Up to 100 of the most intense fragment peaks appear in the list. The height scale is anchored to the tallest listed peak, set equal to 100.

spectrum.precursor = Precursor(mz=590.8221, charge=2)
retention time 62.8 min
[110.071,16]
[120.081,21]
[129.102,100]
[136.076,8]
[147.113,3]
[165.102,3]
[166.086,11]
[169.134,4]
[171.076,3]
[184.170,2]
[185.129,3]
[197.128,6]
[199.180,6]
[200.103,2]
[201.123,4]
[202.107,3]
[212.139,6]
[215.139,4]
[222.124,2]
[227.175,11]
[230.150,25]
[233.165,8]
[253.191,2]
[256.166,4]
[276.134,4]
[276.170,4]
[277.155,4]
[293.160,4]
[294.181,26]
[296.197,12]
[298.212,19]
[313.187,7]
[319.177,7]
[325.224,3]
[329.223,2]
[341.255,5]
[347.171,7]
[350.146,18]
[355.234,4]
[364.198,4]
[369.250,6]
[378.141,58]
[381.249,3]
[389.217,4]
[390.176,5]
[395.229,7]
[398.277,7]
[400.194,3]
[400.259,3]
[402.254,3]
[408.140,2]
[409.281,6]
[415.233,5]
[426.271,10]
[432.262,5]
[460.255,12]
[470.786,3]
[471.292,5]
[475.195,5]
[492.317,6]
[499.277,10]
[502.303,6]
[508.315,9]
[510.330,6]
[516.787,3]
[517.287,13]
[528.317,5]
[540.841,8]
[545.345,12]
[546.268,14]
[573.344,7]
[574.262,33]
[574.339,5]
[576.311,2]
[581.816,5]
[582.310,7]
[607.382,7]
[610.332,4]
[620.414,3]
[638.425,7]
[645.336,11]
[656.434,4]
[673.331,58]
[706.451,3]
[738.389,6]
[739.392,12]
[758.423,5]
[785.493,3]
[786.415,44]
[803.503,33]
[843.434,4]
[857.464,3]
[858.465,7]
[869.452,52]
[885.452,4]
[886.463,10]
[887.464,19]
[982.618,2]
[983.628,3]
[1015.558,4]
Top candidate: [-17.0265]-QEHPVVLTKF
Probability: 99%
Mods: cyclisation to pyroglutamate on the N-terminus | Molecular formula: C56H85N13O15 | Matched intensity: 57% | Cleavages seen: 8 of 9 | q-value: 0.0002 | Protein's organism: Homo sapiens | Observed mass: 1179.630 Da | Order not fixed by the main ion series: Q1-E2
Marked peaks: {"b6": 673.331, "b3": 378.141, "b8-H2O": 869.452, "b7": 786.415, "y7": 803.503, "b5": 574.262, "y2": 294.181, "TK internal": 230.150, "imm F": 120.081, "b8": 887.464, "a3": 350.146, "imm H": 110.071, "a5": 546.268, "PVV internal": 296.197, "y1": 166.086, "a6": 645.336, "b9-H2O^2": 499.277, "y4": 508.315, "y3": 395.229, "y5": 607.382, "precursor-NH3^2": 582.310, "PVVLTK internal": 638.425, "TK-H2O internal": 212.139, "PVVL internal": 409.281, "PV internal": 197.128, "PVVLT internal": 510.330, "precursor-H2O^2": 581.816, "b4": 475.195, "a7": 758.423, "y2-H2O": 276.170, "PV-CO internal": 169.134, "b9": 1015.558, "LT internal": 215.139, "y2-NH3": 277.155, "y8^2": 470.786, "y7^2": 402.254, "y7-H2O": 785.493, "y6": 706.451}

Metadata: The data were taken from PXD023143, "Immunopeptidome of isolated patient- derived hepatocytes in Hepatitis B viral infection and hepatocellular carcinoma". Sampled organism(s): Homo sapiens. Conditions of this sample: extract: HLA-I bound peptides (immunoprecipitation). Data were acquired on peptides that had not been treated with a protease. Acquisition: HCD on Orbitrap Fusion Lumos.